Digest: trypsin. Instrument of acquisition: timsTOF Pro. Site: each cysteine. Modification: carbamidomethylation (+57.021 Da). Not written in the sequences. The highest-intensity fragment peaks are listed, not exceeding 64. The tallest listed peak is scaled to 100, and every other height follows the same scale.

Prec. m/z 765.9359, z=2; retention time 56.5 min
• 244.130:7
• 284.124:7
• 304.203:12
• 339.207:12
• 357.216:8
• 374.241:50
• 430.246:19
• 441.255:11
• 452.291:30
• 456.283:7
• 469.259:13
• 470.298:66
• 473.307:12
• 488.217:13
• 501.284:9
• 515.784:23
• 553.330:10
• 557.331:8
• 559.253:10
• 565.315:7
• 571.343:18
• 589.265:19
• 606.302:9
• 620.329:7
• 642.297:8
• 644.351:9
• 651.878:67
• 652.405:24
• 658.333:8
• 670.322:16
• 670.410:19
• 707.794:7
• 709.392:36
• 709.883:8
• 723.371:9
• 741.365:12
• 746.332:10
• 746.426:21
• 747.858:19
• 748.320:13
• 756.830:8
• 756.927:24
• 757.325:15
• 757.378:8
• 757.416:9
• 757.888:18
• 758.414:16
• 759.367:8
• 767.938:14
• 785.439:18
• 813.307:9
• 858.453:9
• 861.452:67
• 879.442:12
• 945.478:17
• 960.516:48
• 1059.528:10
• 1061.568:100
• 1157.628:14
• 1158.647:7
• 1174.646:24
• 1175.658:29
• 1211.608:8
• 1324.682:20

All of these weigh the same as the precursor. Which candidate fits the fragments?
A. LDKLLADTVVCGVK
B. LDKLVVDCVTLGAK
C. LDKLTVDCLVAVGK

Option C. b and y ions matched: 6 for A, 6 for B and 16 for C.

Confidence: 0.99
Fragment assignments: 374.241 is y4, 473.307 is y5, 746.426 is y7, 861.452 is y8, 960.516 is y9, 1061.568 is y10, 1174.646 is y11, 651.878 is y12 2+, 709.392 is y13 2+, 357.216 is b3, 470.298 is b4, 571.343 is b5, 670.410 is b6, 785.439 is b7, 945.478 is b8, 1157.628 is b10, 456.283 is y5-NH3, 339.207 is b3-H2O, 452.291 is b4-H2O, 553.330 is b5-H2O, 652.405 is b6-H2O, 756.927 is p-H2O 2+, 757.416 is p-NH3 2+, 244.130 is internal-DK, 488.217 is internal-VDCL, 1175.658 is y11 M+1